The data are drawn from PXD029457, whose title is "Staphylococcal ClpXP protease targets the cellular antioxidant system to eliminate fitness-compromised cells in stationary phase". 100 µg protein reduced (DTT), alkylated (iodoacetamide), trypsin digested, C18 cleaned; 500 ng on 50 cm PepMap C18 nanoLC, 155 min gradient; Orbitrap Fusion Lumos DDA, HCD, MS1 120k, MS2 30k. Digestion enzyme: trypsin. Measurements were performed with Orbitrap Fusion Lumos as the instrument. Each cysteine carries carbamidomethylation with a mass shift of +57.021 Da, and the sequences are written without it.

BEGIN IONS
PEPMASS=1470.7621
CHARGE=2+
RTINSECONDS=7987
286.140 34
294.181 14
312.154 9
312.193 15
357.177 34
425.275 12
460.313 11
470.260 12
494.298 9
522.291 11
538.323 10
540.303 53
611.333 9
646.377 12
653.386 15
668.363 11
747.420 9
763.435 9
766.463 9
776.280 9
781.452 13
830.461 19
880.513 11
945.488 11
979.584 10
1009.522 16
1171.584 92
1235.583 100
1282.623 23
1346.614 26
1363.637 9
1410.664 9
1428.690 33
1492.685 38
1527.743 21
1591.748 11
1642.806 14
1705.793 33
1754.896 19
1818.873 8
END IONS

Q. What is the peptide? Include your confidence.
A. LGDLAPTLLDLLNVEQPEDM(+15.99)TGESLIK (98%)

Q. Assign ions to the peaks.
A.
m/z 286.140: b3
m/z 294.181: internal PTL-H2O
m/z 312.193: internal PTL
m/z 357.177: internal VEQ
m/z 425.275: internal PTLL
m/z 460.313: y4
m/z 470.260: b5
m/z 540.303: internal PTLLD
m/z 646.377: y6
m/z 653.386: internal PTLLDL
m/z 668.363: b7
m/z 747.420: y7
m/z 763.435: b8-H2O
m/z 781.452: b8
m/z 830.461: y8-CH4SO
m/z 945.488: y9-CH4SO
m/z 1171.584: y11-CH4SO
m/z 1235.583: y11
m/z 1346.614: y12-NH3
m/z 1363.637: y12
m/z 1428.690: y13-CH4SO
m/z 1492.685: y13
m/z 1527.743: y14-CH4SO
m/z 1591.748: y14
m/z 1705.793: y15
m/z 1818.873: y16

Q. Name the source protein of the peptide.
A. 2,3-bisphosphoglycerate-independent phosphoglycerate mutase (gpmI, P64269), residues 478 to 504.

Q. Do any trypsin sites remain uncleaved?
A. No, none.